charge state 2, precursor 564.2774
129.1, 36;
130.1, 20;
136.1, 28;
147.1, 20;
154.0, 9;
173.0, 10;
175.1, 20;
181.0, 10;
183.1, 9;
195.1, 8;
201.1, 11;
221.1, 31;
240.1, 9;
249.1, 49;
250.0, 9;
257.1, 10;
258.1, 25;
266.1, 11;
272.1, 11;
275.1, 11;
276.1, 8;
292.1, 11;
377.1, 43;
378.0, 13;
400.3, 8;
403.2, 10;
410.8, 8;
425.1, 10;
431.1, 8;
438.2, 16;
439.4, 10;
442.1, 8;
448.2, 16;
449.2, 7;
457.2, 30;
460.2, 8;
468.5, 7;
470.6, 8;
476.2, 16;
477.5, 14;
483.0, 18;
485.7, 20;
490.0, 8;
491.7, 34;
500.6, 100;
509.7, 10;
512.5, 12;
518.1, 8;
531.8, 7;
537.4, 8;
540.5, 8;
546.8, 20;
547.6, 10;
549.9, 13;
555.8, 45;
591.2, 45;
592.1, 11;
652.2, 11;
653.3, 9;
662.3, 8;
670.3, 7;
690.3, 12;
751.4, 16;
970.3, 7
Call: (-17.03)-QHQVDVYQK 99%
Modified residues: cyclisation to pyroglutamate on the N-terminus
Theoretical neutral mass: 1126.5407 Da
Cleavages seen: 7 of 8
Protein match: Transketolase (Tkt, P50137)
Position in protein: 196-204
Organism: Rattus norvegicus
Neutral mass: 1126.540 Da
Order not shown by the fragments: Q1-H2
Peak identities: 249.1 (b2) | 591.2 (b5) | 377.1 (b3) | 129.1 (y1-H2O) | 491.7 (b8++) | 221.1 (a2) | 136.1 (Imm-Y) | 258.1 (y2-NH3) | 147.1 (y1) | 448.2 (a4) | 476.2 (b4) | 438.2 (y3) | 751.4 (y6) | 378.0 (b3 isotope) | 690.3 (b6) | 592.1 (b5 isotope) | 275.1 (y2) | 652.2 (y5) | 257.1 (y2-H2O) | 537.4 (y4) | 662.3 (a6)

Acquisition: Species of origin: Rattus norvegicus. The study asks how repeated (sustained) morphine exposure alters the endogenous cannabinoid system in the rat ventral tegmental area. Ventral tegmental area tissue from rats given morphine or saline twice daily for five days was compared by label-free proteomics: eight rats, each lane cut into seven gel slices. Recorded for this sample: strain: Sprague Dawley; material: ventral tegmental area tissue; extract: RIPA lysate, SDS-PAGE in-gel trypsin digest. The measurements were made on Orbitrap Fusion Lumos. Fragment m/z values are accurate only to about 0.5.